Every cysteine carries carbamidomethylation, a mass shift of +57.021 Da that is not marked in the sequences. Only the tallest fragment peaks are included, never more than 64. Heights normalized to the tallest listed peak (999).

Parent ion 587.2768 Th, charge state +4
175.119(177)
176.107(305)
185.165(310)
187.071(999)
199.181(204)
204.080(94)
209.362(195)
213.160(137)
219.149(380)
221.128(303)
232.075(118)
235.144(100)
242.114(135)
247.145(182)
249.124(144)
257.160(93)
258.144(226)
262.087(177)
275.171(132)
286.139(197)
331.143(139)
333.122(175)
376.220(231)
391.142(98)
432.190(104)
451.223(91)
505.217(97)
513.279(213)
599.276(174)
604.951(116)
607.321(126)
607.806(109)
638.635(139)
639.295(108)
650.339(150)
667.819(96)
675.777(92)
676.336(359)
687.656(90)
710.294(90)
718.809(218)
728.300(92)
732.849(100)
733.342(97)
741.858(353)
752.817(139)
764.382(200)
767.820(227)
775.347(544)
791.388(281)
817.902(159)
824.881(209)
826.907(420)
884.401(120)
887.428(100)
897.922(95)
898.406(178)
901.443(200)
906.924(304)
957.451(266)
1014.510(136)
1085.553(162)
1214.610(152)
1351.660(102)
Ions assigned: 275.171 is y2+; 376.220 is y3+; 513.279 is y4+; 650.339 is y5+; 764.382 is y6+; 901.443 is y7+; 451.223 is y7++; 1085.553 is y9+; 1214.610 is y10+; 607.806 is y10++; 1351.660 is y11+; 676.336 is y11++; 741.858 is y12++; 791.388 is y13++; 826.907 is y14++; 906.924 is y15++; 604.951 is y15+++; 957.451 is y16++; 638.635 is y16+++; 687.656 is y17+++; 187.071 is b2+; 286.139 is b3+; 257.160 is y2-H2O+; 667.819 is y11-NH3++; 732.849 is y12-H2O++; 733.342 is y12-NH3++; 817.902 is y14-H2O++; 897.922 is y15-H2O++; 898.406 is y15-NH3++; 258.144 is a3+; 204.080 is internal-CA-CO; 219.149 is internal-VF-CO; 221.128 is internal-FT-CO; 232.075 is internal-CA; 247.145 is internal-VF; 249.124 is internal-FT; 262.087 is internal-TC; 331.143 is internal-CAV; 333.122 is internal-TCA; 432.190 is internal-TCAV
What it could be:
1. GEVFTCAVMHEALHNHHTQK, probability 0.99
Calculated monoisotopic mass: 2345.0794 Da
Precursor error: -0.5 ppm
Bonds covered: 16 of 19
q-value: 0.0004
Order not fixed by the main ion series: G1-E2, A12-L13, Q19-K20

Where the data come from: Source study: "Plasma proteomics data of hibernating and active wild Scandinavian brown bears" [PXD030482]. Sample species: Ursus arctos arctos. The sample: material: blood plasma (EDTA); extract: 50K MWCO filter permeate. Digestion: trypsin. How were the spectra acquired? On Q Exactive HF, using HCD.